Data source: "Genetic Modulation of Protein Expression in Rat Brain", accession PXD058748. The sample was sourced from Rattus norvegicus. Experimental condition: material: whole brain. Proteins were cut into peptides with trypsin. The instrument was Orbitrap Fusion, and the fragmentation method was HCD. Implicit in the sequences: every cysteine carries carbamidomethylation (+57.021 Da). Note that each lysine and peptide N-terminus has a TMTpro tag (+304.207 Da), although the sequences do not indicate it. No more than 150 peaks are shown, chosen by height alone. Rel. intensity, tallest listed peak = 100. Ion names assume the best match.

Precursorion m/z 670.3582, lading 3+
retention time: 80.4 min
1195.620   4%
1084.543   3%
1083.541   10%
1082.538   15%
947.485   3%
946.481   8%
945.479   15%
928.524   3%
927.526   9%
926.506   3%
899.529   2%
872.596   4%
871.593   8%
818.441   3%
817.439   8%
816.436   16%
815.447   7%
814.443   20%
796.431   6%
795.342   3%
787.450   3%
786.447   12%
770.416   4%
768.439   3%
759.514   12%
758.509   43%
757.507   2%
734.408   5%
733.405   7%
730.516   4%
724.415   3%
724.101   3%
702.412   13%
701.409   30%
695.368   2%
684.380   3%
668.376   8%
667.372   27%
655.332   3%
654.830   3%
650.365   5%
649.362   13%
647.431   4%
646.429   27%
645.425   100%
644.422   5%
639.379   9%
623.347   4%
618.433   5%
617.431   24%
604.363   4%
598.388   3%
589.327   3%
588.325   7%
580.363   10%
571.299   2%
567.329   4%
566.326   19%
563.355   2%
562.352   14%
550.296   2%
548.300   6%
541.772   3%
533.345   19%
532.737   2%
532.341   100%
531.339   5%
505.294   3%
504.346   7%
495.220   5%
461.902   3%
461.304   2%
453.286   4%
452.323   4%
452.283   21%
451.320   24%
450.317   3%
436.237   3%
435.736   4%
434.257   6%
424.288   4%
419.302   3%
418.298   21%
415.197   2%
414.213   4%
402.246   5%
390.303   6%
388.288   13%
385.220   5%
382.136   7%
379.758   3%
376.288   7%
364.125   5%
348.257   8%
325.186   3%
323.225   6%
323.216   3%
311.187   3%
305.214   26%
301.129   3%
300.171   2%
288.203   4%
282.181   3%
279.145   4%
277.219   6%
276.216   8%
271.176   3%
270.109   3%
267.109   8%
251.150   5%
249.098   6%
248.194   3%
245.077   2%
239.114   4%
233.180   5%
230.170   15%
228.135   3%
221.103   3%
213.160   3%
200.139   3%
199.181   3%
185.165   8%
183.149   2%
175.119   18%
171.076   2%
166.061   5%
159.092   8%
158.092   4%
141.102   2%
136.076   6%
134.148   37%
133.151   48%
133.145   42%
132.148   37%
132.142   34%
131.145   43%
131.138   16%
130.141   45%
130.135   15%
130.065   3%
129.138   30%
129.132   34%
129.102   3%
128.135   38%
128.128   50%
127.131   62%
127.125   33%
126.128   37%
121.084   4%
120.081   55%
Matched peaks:
175.119: y1 +R
288.203: y2 +I
402.246: y3 +N
588.325: y4 +W
701.409: y5 +I
816.436: y6 +D
945.479: y7 +E
1082.538: y8 +H
541.772: y8(2+)
1195.620: y9 +I
452.283: b1 +F
566.326: b2 +N
667.372: b3 +T
814.443: b4 +F
927.526: b5 +I
654.830: b8(2+) +HED
158.092: y1-NH3
271.176: y2-NH3
385.220: y3-NH3
571.299: y4-NH3
684.380: y5-NH3
649.362: b3-H2O
796.431: b4-H2O
424.288: a1
639.379: a3
786.447: a4
899.529: a5
364.125: internal-HED-H2O
382.136: internal-HED
414.213: internal-IWN
415.197: internal-DIW
495.220: internal-IHED
120.081: immonium F
159.092: immonium W
305.214: whole tag
126.128: reporter ion
127.125: reporter ion
127.131: reporter ion
128.128: reporter ion
128.135: reporter ion
129.132: reporter ion
129.138: reporter ion
130.135: reporter ion
130.141: reporter ion
131.138: reporter ion
131.145: reporter ion
132.142: reporter ion
132.148: reporter ion
133.145: reporter ion
133.151: reporter ion
134.148: reporter ion
121.084: immonium F isotope
453.286: b1 isotope
567.329: b2 isotope
589.327: y4 isotope
650.365: b3-H2O isotope
655.332: b8(2+) isotope
668.376: b3 isotope
702.412: y5 isotope
787.450: a4 isotope
815.447: b4 isotope
817.439: y6 isotope
818.441: y6 2nd isotope
928.524: b5 isotope
946.481: y7 isotope
947.485: y7 2nd isotope
1083.541: y8 isotope
1084.543: y8 2nd isotope
Match: FNTFIHEDIWNIR (confidence 99%)
Chemical formula: C88[13C]7H138N22[15N]2O24
Theoretical neutral mass: 2008.0491 Da
Matched intensity: 61%
Backbone bonds with an ion: 12 of 12
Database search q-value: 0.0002
Protein: Ribonuclease 4 (Rnase4, O55004)
Position in protein: 70-82
Protein's organism: Rattus norvegicus
Precursor neutral mass: 2008.053 Da